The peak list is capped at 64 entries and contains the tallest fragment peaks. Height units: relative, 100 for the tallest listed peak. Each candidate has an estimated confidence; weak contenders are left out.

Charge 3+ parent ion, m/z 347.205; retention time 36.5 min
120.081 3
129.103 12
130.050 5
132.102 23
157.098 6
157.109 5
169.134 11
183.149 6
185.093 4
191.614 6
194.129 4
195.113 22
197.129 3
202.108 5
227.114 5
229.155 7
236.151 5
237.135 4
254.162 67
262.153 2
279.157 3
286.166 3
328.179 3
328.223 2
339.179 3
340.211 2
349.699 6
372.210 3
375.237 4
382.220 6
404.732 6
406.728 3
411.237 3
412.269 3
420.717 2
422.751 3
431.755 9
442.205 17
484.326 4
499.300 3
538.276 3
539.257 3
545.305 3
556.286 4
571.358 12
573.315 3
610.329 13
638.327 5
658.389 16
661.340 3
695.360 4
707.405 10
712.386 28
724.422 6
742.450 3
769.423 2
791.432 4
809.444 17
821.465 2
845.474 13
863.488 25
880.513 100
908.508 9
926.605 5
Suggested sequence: RPQSSRPVL, 0.99
Modified residues: none; Backbone bonds with an ion: 7 of 8; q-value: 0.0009; Source protein: WD repeat and FYVE domain-containing protein 1 (WDFY1, Q8IWB7); Protein positions: 8-16; Organism: Homo sapiens; Observed mass: 1038.593 Da; Stretches of unproven order: R1-P2
Marked peaks: y(1) at 132.102, b(3) 2+ at 191.614, b(2)-H2O at 236.151, b(2)-NH3 at 237.135, b(2) at 254.162, y(3) at 328.223, b(3) at 382.220, y(4) at 484.326, b(5)-H2O at 538.276, b(5)-NH3 at 539.257, b(5) at 556.286, y(5) at 571.358, y(6) at 658.389, b(6)-NH3 at 695.360, b(6) at 712.386, y(7)-NH3 at 769.423, b(7)-H2O at 791.432, b(7) at 809.444, a(8) at 880.513, b(8) at 908.508

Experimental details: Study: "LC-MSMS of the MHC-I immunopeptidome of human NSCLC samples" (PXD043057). Organism: Homo sapiens. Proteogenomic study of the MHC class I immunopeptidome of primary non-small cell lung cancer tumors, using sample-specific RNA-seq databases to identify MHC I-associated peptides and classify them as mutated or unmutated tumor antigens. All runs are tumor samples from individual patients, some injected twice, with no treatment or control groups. There was no protease digestion in this experiment. Measurements were performed with orbitrap as the instrument.